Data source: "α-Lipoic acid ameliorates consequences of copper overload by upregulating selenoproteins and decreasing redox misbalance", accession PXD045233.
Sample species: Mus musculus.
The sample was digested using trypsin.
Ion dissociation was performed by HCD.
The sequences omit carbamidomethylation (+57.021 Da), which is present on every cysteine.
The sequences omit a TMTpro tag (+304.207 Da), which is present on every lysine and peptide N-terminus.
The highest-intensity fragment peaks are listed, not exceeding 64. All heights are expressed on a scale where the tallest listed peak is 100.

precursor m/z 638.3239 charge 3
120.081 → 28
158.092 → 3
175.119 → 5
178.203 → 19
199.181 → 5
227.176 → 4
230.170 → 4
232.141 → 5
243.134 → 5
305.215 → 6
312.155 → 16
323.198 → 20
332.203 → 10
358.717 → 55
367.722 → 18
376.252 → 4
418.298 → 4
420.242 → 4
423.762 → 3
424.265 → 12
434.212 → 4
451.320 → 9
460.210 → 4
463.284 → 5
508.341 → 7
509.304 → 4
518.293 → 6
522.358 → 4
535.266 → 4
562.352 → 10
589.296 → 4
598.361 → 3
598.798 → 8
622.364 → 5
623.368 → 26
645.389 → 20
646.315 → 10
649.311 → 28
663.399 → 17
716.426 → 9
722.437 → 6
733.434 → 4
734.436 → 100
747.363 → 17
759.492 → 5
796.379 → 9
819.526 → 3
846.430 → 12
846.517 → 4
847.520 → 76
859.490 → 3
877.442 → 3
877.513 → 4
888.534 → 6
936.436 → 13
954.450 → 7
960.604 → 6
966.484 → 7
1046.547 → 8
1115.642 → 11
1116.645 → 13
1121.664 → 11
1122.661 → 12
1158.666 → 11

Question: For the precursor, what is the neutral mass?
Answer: 1911.950 Da. Working: subtract the proton mass 1.00728 from the m/z, then multiply by 3.

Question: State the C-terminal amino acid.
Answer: Arginine, symbol R.

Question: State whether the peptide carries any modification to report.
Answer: Nope.

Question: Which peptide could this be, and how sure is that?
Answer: DDNFASIVTGVEEGR
ID confidence: secure, 99%

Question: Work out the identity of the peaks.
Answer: y1 at 175.119; y2 at 232.141; y5 at 589.296; y6 at 646.315; y7 at 747.363; y8 at 846.430; y10 at 1046.547; b1 at 420.242; b2 at 535.266; b3 at 649.311; b4 at 796.379; b6 at 954.450; y1-NH3 at 158.092; b6-H2O at 936.436; Imm-F at 120.081; cleaved tag at 305.215

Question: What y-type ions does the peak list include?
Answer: y1, y2, y5, y6, y7, y8 and y10.

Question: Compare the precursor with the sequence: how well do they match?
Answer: Computed m/z 638.3239, giving 0.0 ppm error.